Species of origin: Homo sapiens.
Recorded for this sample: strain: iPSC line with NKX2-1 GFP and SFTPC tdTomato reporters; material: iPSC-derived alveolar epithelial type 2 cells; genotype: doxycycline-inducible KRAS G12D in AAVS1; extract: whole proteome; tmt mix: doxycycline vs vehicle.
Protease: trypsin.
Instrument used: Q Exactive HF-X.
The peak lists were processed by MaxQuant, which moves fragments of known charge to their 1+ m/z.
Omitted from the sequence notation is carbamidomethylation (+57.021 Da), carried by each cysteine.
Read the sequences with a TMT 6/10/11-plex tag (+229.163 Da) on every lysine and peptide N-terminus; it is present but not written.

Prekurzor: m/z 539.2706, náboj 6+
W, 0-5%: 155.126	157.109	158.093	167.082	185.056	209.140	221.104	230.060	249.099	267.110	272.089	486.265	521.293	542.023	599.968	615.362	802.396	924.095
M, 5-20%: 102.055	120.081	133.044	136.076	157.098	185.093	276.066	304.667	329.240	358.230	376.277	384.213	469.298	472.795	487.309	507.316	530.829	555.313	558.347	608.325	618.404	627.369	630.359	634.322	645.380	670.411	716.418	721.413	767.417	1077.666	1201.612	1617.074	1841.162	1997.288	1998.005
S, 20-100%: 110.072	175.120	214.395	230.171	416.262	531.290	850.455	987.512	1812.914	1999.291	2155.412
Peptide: VASASAGSCDVPSPFNHRPGSHLDSHRR
Posterior probability: 0.90
Modifications: only the fixed ones
Monoisotopic mass: 3229.5751 Da
Cleavages seen: 8 of 27
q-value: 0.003
Organism: Homo sapiens
Order not fixed by the main ion series: A2-S3, G7-S13, P14-D24, S25-R27
Ions assigned: 110.072 is immonium H | 120.081 is immonium F | 133.044 is immonium C(cam) | 157.109 is y1-H2O | 158.093 is y1-NH3 | 175.120 is y1 | 230.171 is cleaved tag | 329.240 is b1 | 469.298 is b3-H2O | 487.309 is b3 | 555.313 is y4 | 558.347 is b4 | 627.369 is b5-H2O | 645.380 is b5 | 716.418 is b6 | 1812.914 is y15